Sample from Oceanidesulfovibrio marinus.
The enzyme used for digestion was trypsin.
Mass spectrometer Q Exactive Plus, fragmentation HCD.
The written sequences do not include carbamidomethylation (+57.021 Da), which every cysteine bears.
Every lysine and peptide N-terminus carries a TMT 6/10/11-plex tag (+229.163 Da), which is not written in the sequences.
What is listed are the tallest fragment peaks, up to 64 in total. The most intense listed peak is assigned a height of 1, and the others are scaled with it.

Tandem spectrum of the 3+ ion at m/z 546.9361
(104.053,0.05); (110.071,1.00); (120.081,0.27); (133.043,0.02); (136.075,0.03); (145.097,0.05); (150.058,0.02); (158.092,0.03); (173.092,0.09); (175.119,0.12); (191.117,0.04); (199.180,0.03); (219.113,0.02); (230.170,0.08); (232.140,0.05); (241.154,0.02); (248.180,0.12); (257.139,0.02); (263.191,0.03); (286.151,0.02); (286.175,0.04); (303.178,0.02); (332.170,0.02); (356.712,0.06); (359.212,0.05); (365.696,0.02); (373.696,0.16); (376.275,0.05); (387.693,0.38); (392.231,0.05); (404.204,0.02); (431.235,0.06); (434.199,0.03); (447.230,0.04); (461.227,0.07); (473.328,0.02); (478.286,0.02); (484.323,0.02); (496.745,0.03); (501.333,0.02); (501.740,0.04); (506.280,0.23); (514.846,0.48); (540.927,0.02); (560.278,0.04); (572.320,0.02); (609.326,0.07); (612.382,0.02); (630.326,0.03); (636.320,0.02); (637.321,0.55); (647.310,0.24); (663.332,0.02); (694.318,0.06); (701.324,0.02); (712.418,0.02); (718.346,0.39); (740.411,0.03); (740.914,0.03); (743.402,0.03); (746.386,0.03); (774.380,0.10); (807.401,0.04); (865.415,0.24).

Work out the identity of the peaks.
110.07	imm(H)
637.32	b3
718.35	y6
387.69	b4^2
120.08	imm(F)
865.42	y7
647.31	y5
506.28	b2
175.12	y1
774.38	b4
230.17	tag ion
461.23	b5^2
609.33	a3
431.24	y3
104.05	imm(M)
359.21	b1
191.12	internal FA-28
560.28	y4
501.74	y8^2
746.39	a4
496.75	b6^2
158.09	y1-17
286.15	y2-17
219.11	internal FA
701.32	y6-17
478.29	a2
540.93	p-18^3
303.18	y2

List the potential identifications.
EFMHFASEQQR
How sure: very strong

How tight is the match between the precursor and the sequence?
Error in ppm: +2.5 (calculated m/z 546.9347).

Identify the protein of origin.
D-galactarate dehydratase (DQK91_14340, A0A6P1ZDD1), residues 126 to 136.

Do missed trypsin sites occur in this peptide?
There are none.